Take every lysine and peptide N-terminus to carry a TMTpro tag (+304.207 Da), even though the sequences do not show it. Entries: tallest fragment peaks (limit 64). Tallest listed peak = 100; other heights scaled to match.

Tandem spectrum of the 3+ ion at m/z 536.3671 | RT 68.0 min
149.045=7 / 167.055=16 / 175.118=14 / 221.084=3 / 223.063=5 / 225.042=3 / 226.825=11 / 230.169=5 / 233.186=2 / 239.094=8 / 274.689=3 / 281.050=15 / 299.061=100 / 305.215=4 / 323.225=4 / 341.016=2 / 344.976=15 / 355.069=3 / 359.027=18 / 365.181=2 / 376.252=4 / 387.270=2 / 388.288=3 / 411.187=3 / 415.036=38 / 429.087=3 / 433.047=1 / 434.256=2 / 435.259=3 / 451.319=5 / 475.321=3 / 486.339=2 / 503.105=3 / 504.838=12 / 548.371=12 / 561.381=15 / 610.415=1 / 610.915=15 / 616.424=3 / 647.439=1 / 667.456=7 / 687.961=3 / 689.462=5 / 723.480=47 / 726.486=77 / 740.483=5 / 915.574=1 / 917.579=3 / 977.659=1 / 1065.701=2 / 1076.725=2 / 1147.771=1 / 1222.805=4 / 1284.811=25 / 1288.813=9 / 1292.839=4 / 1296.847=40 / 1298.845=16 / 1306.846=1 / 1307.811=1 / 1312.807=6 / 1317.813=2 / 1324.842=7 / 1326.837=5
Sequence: AVTKLVLVR
Confidence: probable, 90%
Modified residues: only the fixed ones
Molecular formula: C62[13C]14H137N15[15N]4O17
Calculated monoisotopic mass: 1606.0791 Da
Error: +0.2 ppm
Cleavages seen: 7 of 8
Neutral mass: 1606.079 Da
Identified fragments:
175.118	y1
387.270	y3
486.339	y4
616.424	y8^2
376.252	b1
475.321	b2
504.838	b4^2
561.381	b5^2
610.915	b6^2
667.456	b7^2
548.371	a3
305.215	intact tag

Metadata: Digest: trypsin. The measurements were made on Orbitrap Fusion Lumos.